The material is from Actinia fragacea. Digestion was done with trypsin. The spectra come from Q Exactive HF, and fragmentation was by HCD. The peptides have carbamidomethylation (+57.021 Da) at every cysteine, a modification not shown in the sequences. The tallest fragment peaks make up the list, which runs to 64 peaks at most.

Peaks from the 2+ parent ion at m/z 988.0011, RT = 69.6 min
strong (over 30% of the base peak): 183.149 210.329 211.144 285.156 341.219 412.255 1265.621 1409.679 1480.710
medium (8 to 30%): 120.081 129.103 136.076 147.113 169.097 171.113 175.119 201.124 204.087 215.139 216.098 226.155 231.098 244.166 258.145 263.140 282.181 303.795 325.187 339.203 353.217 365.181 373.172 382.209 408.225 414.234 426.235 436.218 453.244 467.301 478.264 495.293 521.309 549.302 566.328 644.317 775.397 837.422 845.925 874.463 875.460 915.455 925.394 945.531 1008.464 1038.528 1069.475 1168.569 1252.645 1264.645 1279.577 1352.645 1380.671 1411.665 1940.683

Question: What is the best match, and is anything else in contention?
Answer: IGNPLAGSPMYVFTDAPPK [99%]

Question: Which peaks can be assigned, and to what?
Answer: 1265.621: y11, 341.219: y3, 1409.679: y13, 1480.710: y14, 183.149: int. PL-CO, 211.144: int. PL, 285.156: b3, 412.255: y4, 382.209: b4, 282.181: int. PLA, 365.181: b4-NH3, 1352.645: y12, 549.302: b6-NH3, 136.076: immonium Y, 120.081: immonium F, 129.103: y1-H2O, 244.166: y2, 169.097: int. AP, 775.397: y7, 147.113: y1, 426.235: int. PLAGS, 837.422: y16-NH3^2, 495.293: b5, 845.925: y16^2, 216.098: int. AGS, 1168.569: y10, 171.113: b2, 478.264: b5-NH3, 325.187: int. NPL, 566.328: b6, 875.460: y8 isotope, 467.301: a5, 874.463: y8, 263.140: int. YV, 226.155: y2-H2O, 339.203: int. PLAG

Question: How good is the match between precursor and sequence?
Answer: The theoretical value, m/z 988.0033, yields a relative error of -2.2 ppm.

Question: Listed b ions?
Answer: b2, b3, b4, b5 and b6.

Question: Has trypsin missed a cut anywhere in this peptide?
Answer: No, none.

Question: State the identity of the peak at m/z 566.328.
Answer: At m/z 566.328: b6, corresponding to the first 6 residues (IGNPLA), charge 1+.